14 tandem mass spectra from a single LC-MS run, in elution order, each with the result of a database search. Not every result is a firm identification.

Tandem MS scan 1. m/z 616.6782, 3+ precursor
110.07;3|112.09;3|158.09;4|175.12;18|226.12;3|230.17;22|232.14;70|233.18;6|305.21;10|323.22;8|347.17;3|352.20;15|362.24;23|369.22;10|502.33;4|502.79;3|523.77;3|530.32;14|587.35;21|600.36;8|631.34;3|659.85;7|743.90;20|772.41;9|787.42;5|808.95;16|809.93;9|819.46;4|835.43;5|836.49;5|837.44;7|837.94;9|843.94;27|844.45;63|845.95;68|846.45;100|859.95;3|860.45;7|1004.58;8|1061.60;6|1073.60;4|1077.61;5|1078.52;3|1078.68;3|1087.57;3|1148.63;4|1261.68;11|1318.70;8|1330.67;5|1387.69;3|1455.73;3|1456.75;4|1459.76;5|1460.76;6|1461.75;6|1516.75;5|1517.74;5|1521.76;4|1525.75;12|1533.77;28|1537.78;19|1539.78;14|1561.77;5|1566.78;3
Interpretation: [+304.2071]-GPAGP[+15.9949]SGPAGK[+304.2071]DGR
P(correct): 90%
Assignments: y1 at 175.12 | y2 at 232.14 | y3 at 347.17 | y5 at 836.49 | y7 at 1004.58 | y7++ at 502.79 | y8 at 1061.60 | y9 at 1148.63 | y10 at 1261.68 | y10++ at 631.34 | y11 at 1318.70 | y11++ at 659.85 | y13++ at 743.90 | b1 at 362.24 | b3 at 530.32 | b4 at 587.35 | b6 at 787.42 | b7 at 844.45 | b12++ at 808.95 | y1-NH3 at 158.09 | y5-NH3 at 819.46 | a3 at 502.33 | internal-PAG at 226.12 | imm. R-NH3 at 112.09 | intact tag at 305.21

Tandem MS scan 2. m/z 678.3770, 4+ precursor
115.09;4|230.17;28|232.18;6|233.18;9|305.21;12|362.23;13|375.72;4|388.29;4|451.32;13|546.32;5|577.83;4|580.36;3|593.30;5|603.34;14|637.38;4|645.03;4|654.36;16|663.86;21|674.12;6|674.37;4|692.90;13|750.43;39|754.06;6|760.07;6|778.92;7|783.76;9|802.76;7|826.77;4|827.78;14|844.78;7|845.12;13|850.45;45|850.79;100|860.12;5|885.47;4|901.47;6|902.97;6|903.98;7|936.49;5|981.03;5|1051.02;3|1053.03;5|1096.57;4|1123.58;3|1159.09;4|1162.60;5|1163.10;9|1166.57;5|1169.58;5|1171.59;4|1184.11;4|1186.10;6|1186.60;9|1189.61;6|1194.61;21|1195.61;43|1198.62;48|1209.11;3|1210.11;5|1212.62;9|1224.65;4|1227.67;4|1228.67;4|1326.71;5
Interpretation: none found

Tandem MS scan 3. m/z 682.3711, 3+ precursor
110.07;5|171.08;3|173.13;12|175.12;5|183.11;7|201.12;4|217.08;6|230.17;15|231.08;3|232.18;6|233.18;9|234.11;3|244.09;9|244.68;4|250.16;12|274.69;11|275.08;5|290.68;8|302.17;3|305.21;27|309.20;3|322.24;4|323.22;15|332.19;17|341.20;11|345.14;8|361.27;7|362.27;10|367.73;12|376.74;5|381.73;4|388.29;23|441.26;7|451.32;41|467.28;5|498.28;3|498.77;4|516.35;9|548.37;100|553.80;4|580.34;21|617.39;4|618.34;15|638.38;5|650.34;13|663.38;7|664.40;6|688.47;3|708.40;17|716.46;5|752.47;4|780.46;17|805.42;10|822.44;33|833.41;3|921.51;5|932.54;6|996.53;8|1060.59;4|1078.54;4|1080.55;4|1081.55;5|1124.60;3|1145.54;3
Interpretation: K[+304.2071]M[+15.9949]TVTDQVNC[+57.0215]PK[+304.2071]
P(correct): 80%
Also possible: [+304.2071]-KM[+15.9949]TVTDQVNC[+57.0215]PK[+304.2071] (confidence 15%)
The peaks do not settle the modification site.
Assignments for the leading candidate: y1 at 451.32 | y2 at 548.37 | y2++ at 274.69 | y3 at 708.40 | y4 at 822.44 | y5 at 921.51 | b2 at 580.34 | b2++ at 290.68 | b3++ at 341.20 | b4 at 780.46 | b5++ at 441.26 | b6 at 996.53 | b6++ at 498.77 | b7 at 1124.60 | y4-NH3 at 805.42 | b2-CH4SO at 516.35 | b3-CH4SO at 617.39 | b3-H2O at 663.38 | b3-H2O++ at 332.19 | b4-CH4SO at 716.46 | b4-H2O++ at 381.73 | b6-CH4SO at 932.54 | b7-CH4SO at 1060.59 | b7-H2O++ at 553.80 | a4 at 752.47 | internal-TV-CO at 173.13 | internal-TV-H2O at 183.11 | internal-TV at 201.12 | internal-TD at 217.08 | internal-DQ at 244.09 | internal-NC[+57.0215] at 275.08 | internal-TVT at 302.17 | internal-TDQ at 345.14 | intact tag at 305.21

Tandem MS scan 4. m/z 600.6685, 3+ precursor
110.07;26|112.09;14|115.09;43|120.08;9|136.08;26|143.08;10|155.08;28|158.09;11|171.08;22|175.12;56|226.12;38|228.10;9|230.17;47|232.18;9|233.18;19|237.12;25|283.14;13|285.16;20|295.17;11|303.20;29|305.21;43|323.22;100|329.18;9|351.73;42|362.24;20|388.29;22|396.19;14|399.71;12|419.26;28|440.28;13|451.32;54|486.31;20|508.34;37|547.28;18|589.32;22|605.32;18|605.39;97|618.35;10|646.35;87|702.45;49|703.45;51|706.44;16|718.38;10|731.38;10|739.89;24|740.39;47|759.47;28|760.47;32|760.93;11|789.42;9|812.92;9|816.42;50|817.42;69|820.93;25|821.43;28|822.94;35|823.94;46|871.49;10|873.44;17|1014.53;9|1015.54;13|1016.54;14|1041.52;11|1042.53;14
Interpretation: [+304.2071]-GGP[+15.9949]GGP[+15.9949]GPQGPPGK[+304.2071]
P(correct): 75%
Assignments: y1 at 451.32 | y2 at 508.34 | y3 at 605.39 | y3++ at 303.20 | y4 at 702.45 | y4++ at 351.73 | y5 at 759.47 | b1 at 362.24 | b2 at 419.26 | b4 at 589.32 | b5 at 646.35 | b7 at 816.42 | b9 at 1041.52 | a5 at 618.35 | internal-GP[+15.9949]G at 228.10 | internal-GPQ at 283.14 | internal-P[+15.9949]GPQ at 396.19 | intact tag at 305.21

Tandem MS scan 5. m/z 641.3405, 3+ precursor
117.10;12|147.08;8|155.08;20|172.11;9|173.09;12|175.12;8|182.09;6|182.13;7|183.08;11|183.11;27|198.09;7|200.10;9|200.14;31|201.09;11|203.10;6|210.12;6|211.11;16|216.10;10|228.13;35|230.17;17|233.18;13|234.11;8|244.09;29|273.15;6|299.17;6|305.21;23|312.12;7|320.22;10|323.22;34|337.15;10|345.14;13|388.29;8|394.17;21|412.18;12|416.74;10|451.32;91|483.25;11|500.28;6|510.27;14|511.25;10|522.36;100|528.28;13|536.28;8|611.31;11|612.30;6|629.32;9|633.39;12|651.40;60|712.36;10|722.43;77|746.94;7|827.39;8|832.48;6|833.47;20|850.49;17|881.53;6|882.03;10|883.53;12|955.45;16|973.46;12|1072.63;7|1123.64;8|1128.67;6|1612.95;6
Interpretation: QVGSGVTTDQVQAEAK[+304.2071]
P(correct): 99%
Assignments: y1 at 451.32 | y2 at 522.36 | y3 at 651.40 | y4 at 722.43 | y5 at 850.49 | b2 at 228.13 | b6 at 528.28 | b7 at 629.32 | b10 at 973.46 | y3-H2O at 633.39 | y5-H2O at 832.48 | y5-NH3 at 833.47 | y5-H2O++ at 416.74 | b2-H2O at 210.12 | b2-NH3 at 211.11 | b5-NH3 at 412.18 | b6-H2O at 510.27 | b6-NH3 at 511.25 | b7-H2O at 611.31 | b7-NH3 at 612.30 | b8-H2O at 712.36 | b9-H2O at 827.39 | b10-H2O at 955.45 | a2 at 200.14 | a6 at 500.28 | internal-QA-CO at 172.11 | internal-AE-CO at 173.09 | internal-AE-H2O at 183.08 | internal-QA at 200.10 | internal-AE at 201.09 | internal-TT at 203.10 | internal-DQ-CO at 216.10 | internal-DQ at 244.09 | internal-VQA at 299.17 | internal-TDQ at 345.14 | intact tag at 305.21

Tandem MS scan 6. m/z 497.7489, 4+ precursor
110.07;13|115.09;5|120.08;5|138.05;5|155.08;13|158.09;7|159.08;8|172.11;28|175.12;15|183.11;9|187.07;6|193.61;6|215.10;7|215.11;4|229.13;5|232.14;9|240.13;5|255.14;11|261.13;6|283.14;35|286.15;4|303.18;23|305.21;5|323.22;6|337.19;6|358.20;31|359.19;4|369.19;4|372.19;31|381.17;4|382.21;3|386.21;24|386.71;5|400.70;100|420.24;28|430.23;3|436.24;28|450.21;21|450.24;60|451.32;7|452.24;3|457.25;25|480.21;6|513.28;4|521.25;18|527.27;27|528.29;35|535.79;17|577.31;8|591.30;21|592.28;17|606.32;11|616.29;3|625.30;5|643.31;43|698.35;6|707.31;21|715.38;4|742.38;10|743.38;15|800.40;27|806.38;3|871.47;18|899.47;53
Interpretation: [+304.2071]-DWHGVPGQVDAAM[+15.9949]AGR with an M+1 precursor
P(correct): 99%
Assignments: y1 at 175.12 | y2 at 232.14 | y3 at 303.18 | y4 at 450.21 | y5 at 521.25 | y5++ at 261.13 | y6 at 592.28 | y7 at 707.31 | y8 at 806.38 | b1 at 420.24 | b2 at 606.32 | b3 at 743.38 | b3++ at 372.19 | b4 at 800.40 | b4++ at 400.70 | b5 at 899.47 | b5++ at 450.24 | b7++ at 527.27 | b8++ at 591.30 | b10++ at 698.35 | y1-NH3 at 158.09 | y2-NH3 at 215.11 | y3-NH3 at 286.15 | y4-CH4SO at 386.21 | y5-CH4SO at 457.25 | y5-CH4SO++ at 229.13 | y6-CH4SO at 528.29 | y7-CH4SO at 643.31 | y8-CH4SO at 742.38 | a3 at 715.38 | a5 at 871.47 | internal-PG at 155.08 | internal-DA-CO at 159.08 | internal-DA at 187.07 | internal-VD at 215.10 | internal-PGQ at 283.14 | internal-WHG at 381.17 | internal-VPGQ at 382.21 | imm. H at 110.07 | intact tag at 305.21

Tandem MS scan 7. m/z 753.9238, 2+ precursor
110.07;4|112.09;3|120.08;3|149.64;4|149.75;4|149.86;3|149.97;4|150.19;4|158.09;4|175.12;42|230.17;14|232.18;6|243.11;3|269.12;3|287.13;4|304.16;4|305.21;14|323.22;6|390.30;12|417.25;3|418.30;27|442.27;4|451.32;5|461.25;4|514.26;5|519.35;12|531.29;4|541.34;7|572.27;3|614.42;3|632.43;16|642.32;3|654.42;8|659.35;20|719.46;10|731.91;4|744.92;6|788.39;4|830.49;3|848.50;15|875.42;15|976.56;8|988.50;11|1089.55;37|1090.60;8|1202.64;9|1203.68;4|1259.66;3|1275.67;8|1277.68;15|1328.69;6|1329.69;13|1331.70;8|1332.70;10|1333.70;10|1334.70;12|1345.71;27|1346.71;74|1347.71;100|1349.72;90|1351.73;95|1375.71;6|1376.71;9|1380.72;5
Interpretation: [+304.2071]-LTISEQNIQ[+0.9840]R
P(correct): 99%
Assignments: y1 at 175.12 | y2 at 304.16 | y3 at 417.25 | y4 at 531.29 | y5 at 659.35 | y6 at 788.39 | y7 at 875.42 | y8 at 988.50 | y9 at 1089.55 | b1 at 418.30 | b2 at 519.35 | b3 at 632.43 | b4 at 719.46 | b5 at 848.50 | b6 at 976.56 | b7 at 1090.60 | y1-NH3 at 158.09 | y2-NH3 at 287.13 | y4-NH3 at 514.26 | y5-NH3 at 642.32 | b3-H2O at 614.42 | b5-H2O at 830.49 | a1 at 390.30 | precursor-H2O++ at 744.92 | imm. R-NH3 at 112.09 | intact tag at 305.21

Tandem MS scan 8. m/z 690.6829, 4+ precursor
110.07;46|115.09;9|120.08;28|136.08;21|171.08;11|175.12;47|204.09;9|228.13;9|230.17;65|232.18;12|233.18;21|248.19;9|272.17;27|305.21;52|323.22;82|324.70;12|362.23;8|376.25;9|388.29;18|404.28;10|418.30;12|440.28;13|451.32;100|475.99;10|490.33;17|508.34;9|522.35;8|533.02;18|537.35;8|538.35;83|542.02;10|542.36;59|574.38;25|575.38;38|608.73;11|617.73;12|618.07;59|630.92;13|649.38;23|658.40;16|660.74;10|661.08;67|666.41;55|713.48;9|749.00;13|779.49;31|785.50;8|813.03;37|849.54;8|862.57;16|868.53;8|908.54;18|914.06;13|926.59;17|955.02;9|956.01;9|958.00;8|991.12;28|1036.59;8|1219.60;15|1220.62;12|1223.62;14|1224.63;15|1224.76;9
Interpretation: [+304.2071]-K[+304.2071]K[+304.2071]LE[+14.0157]AQVQELQSK[+304.2071]
P(correct): 90%
Assignments: y1 at 451.32 | y2 at 538.35 | y3 at 666.41 | y4 at 779.49 | y5 at 908.54 | y6 at 1036.59 | b4++ at 713.48 | b4+++ at 475.99 | b5++ at 749.00 | b6++ at 813.03 | b6+++ at 542.36 | b7++ at 862.57 | b7+++ at 575.38 | b8++ at 926.59 | b8+++ at 618.07 | b9++ at 991.12 | b9+++ at 661.08 | y3-NH3 at 649.38 | y3-H2O++ at 324.70 | internal-QV at 228.13 | intact tag at 305.21

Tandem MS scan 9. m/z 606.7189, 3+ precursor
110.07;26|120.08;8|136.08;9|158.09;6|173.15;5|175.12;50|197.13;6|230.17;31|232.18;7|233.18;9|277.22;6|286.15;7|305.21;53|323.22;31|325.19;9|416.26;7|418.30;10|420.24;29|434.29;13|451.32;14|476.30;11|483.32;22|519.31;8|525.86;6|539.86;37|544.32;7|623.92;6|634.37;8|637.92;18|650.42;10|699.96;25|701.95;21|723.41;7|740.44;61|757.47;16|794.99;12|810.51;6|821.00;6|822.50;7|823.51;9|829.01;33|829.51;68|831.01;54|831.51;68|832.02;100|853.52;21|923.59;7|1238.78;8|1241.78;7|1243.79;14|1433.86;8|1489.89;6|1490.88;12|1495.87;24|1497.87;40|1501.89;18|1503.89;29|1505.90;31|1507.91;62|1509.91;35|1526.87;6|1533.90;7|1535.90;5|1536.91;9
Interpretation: not identified

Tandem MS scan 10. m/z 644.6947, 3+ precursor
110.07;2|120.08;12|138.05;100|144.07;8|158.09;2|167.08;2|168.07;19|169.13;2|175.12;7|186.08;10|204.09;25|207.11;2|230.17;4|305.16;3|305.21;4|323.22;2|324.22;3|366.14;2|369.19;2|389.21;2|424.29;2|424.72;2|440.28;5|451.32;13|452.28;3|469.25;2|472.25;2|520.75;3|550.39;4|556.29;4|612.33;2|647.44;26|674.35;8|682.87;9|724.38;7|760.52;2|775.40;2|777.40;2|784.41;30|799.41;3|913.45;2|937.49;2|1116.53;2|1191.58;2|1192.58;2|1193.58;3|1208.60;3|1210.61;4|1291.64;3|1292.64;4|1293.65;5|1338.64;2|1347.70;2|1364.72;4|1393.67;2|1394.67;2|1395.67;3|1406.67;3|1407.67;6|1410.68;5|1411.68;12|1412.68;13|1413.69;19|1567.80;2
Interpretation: [+304.2071]-NPN[+0.9840]GYSFSIPVK[+304.2071]
P(correct): 40%
Also possible: [+304.2071]-N[+0.9840]PNGYSFSIPVK[+304.2071] (confidence 10%)
Assignments for the leading candidate: y1 at 451.32 | y2 at 550.39 | y3 at 647.44 | y3++ at 324.22 | y4 at 760.52 | imm. F at 120.08 | intact tag at 305.21

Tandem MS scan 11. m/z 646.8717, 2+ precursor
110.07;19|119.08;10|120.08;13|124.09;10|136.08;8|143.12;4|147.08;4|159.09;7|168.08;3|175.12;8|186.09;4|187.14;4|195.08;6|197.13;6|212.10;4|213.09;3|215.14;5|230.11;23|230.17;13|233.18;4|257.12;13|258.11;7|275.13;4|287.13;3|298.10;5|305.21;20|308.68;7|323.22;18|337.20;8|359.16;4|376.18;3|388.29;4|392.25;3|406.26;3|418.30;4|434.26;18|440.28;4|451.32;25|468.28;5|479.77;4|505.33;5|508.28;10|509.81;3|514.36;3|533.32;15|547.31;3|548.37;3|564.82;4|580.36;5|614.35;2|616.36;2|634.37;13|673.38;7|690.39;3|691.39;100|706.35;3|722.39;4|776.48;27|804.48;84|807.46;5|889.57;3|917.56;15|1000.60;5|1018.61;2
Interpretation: [+304.2071]-EVTGIITQGA
P(correct): 99%
Assignments: y2 at 147.08 | y3 at 275.13 | y4 at 376.18 | b1 at 434.26 | b2 at 533.32 | b3 at 634.37 | b4 at 691.39 | b5 at 804.48 | b6 at 917.56 | b7 at 1018.61 | y3-H2O at 257.12 | y3-NH3 at 258.11 | y4-NH3 at 359.16 | b3-H2O at 616.36 | b4-H2O at 673.38 | b7-H2O at 1000.60 | a1 at 406.26 | a2 at 505.33 | a5 at 776.48 | a6 at 889.57 | internal-QG at 186.09 | internal-IT-CO at 187.14 | internal-IT-H2O at 197.13 | internal-TQ-H2O at 212.10 | internal-IT at 215.14 | internal-TQ at 230.11 | internal-TQG at 287.13 | intact tag at 305.21

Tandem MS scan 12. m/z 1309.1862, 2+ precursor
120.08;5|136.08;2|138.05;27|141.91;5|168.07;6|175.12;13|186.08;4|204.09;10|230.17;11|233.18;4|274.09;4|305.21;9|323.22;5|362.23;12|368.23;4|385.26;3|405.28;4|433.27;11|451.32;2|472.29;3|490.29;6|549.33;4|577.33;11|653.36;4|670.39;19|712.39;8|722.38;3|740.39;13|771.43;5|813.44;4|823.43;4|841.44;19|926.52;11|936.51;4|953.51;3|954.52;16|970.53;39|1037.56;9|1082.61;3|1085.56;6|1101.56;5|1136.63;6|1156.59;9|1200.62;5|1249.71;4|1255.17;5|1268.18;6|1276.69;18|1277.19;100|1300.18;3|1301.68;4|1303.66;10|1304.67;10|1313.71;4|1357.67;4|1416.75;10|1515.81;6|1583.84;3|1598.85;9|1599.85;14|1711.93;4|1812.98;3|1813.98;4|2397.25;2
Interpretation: [+304.2071]-GAGSYTIM[+15.9949]VLFADQATPTSPIR with an M+1 precursor
P(correct): 99%
Assignments: y1 at 175.12 | y3 at 385.26 | y4 at 472.29 | y6 at 670.39 | y7 at 771.43 | y9 at 970.53 | y10 at 1085.56 | y11 at 1156.59 | y12 at 1303.66 | y13 at 1416.75 | y14 at 1515.81 | b1 at 362.23 | b2 at 433.27 | b3 at 490.29 | b4 at 577.33 | b5 at 740.39 | b6 at 841.44 | b7 at 954.52 | b8 at 1101.56 | b9 at 1200.62 | b10 at 1313.71 | y3-NH3 at 368.23 | y6-NH3 at 653.36 | y9-NH3 at 953.51 | y15-CH4SO at 1598.85 | y16-CH4SO at 1711.93 | y17-CH4SO at 1812.98 | b5-H2O at 722.38 | b6-H2O at 823.43 | b7-H2O at 936.51 | b8-CH4SO at 1037.56 | b9-CH4SO at 1136.63 | b10-CH4SO at 1249.71 | a2 at 405.28 | a4 at 549.33 | a5 at 712.39 | a6 at 813.44 | a7 at 926.52 | precursor-CH4SO++ at 1276.69 | precursor-NH3++ at 1300.18 | imm. F at 120.08 | imm. Y at 136.08 | intact tag at 305.21 | precursor-CH4SO++ isotope at 1277.19 | y12 isotope at 1304.67 | y15-CH4SO isotope at 1599.85 | y17-CH4SO isotope at 1813.98

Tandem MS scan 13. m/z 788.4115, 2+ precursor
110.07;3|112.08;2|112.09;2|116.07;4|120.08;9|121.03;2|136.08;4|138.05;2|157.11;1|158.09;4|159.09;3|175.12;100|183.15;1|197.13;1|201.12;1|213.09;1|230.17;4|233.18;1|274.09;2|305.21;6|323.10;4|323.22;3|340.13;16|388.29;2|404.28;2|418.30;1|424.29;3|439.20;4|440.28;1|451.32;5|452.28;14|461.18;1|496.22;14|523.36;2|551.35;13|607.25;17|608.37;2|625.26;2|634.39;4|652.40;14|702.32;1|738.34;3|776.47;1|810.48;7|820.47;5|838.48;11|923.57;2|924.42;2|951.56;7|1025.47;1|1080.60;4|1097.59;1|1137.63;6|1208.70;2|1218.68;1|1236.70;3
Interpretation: [+304.2071]-FVTWIEGMMR with an M+2 precursor
P(correct): 99%
Assignments: y1 at 175.12 | b1 at 452.28 | b2 at 551.35 | b3 at 652.40 | b4 at 838.48 | b5 at 951.56 | b6 at 1080.60 | b7 at 1137.63 | y1-H2O at 157.11 | y1-NH3 at 158.09 | b3-H2O at 634.39 | b4-H2O at 820.47 | a1 at 424.29 | a2 at 523.36 | a4 at 810.48 | a5 at 923.57 | internal-VT at 201.12 | imm. R-NH3 at 112.09 | imm. F at 120.08 | imm. W at 159.09 | intact tag at 305.21

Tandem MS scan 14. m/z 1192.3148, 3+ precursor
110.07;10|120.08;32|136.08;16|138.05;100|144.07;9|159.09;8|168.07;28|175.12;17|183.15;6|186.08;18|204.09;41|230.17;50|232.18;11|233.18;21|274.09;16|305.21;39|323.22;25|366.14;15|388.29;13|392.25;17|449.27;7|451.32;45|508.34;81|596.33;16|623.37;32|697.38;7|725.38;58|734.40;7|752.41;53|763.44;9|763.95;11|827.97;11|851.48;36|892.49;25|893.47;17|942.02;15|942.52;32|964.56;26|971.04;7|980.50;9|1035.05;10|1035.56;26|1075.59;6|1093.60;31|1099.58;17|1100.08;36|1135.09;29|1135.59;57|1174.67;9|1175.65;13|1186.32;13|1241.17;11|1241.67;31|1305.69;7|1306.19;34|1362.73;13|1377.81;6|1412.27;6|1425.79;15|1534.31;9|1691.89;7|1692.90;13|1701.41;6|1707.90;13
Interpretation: [+304.2071]-SGFEPASLK[+304.2071]EEVGEEAIVELVEN[+0.9840]GK[+304.2071] with an M+1 precursor
P(correct): 90%
Assignments: y1 at 451.32 | y2 at 508.34 | y3 at 623.37 | y4 at 752.41 | y5 at 851.48 | y6 at 964.56 | y13 at 1691.89 | b1 at 392.25 | b2 at 449.27 | b3 at 596.33 | b4 at 725.38 | b6 at 893.47 | b7 at 980.50 | b9++ at 763.44 | b10++ at 827.97 | b11++ at 892.49 | b12++ at 942.02 | b14++ at 1035.05 | b15++ at 1099.58 | b16++ at 1135.09 | b18++ at 1241.17 | b19++ at 1305.69 | y4-H2O at 734.40 | y8-H2O at 1174.67 | y8-NH3 at 1175.65 | a4 at 697.38 | imm. F at 120.08 | intact tag at 305.21 | b9++ isotope at 763.95 | b12++ isotope at 942.52 | b14++ isotope at 1035.56 | b15++ isotope at 1100.08 | b16++ isotope at 1135.59 | b18++ isotope at 1241.67 | b19++ isotope at 1306.19 | y13 isotope at 1692.90

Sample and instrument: The specimen is from Homo sapiens. The sample was digested using trypsin. These are HCD spectra acquired on Orbitrap Exploris 480.